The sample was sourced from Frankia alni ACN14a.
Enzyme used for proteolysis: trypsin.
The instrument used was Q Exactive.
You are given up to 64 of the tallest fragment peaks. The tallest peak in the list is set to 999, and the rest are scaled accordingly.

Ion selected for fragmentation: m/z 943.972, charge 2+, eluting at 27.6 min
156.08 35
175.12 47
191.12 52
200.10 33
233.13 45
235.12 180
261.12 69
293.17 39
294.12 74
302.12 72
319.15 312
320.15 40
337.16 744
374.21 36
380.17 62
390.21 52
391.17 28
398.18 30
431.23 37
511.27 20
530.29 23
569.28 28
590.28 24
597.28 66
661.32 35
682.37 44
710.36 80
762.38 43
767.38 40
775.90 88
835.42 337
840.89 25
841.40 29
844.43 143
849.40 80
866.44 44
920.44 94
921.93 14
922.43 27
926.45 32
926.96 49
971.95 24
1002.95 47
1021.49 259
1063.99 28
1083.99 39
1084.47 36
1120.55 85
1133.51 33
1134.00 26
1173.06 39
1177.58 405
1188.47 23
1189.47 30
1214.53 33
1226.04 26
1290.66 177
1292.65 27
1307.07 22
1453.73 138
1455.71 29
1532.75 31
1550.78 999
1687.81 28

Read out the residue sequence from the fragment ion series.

The precursor sits at m/z 943.972 with charge 2+, so the neutral mass is 1885.929 Da.

We read the y series from the C-terminus, starting from water plus a proton (19.018):
y1 175.12: +156.10 = R
y3 390.21: +215.09 = tentatively N + T, or Q + S, order unknown
y5 590.28: +200.07 = tentatively A + E, order unknown
y6 661.32: +71.04 = A
y7 762.38: +101.06 = T
y8 849.40: +87.02 = S
y9 920.44: +71.04 = A
y10 1021.49: +101.05 = T
y11 1120.55: +99.06 = V
y12 1177.58: +57.03 = G
y13 1290.66: +113.08 = L/I
y14 1453.73: +163.07 = Y
y15 1550.78: +97.05 = P
Last y -> MH+ (whole peptide): 336.16 = unidentified residues

For the b series, read from the N-terminus and start from a proton (1.007):
b2 200.10: +199.09 = tentatively A + Q, order unknown
b3 337.16: +137.06 = H
b5 597.28: +260.12 = tentatively L/I + M(+15.99), or P + Y, order unknown
b6 710.36: +113.08 = L/I
b7 767.38: +57.02 = G
b8 866.44: +99.06 = V

Partial sequence: [199.09]HPYLGVTASTA[200.07][215.09]R. L is written for L/I.

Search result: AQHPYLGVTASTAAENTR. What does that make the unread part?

- AQ: calculated 199.096, observed 199.09
- AE: calculated 200.080, observed 200.07
- NT: calculated 215.091, observed 215.09
Peptide mass: 1885.928 Da (calculated).

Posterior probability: 0.99
Annotation:
y(1)+ 175.12
y(3)+ 390.21
y(5)+ 590.28
y(6)+ 661.32
y(7)+ 762.38
y(8)+ 849.40
y(9)+ 920.44
y(10)+ 1021.49
y(11)+ 1120.55
y(12)+ 1177.58
y(13)+ 1290.66
y(14)+ 1453.73
y(15)+ 1550.78
y(15)++ 775.90
y(16)+ 1687.81
y(16)++ 844.43
b(2)+ 200.10
b(3)+ 337.16
b(5)+ 597.28
b(6)+ 710.36
b(7)+ 767.38
b(8)+ 866.44
y(15)-H2O+ 1532.75
y(16)-H2O++ 835.42
b(3)-H2O+ 319.15
a(5)+ 569.28
a(6)+ 682.37
PY-CO internal 233.13
HP internal 235.12
PY internal 261.12
PYL internal 374.21
PYLG internal 431.23
HPYL internal 511.27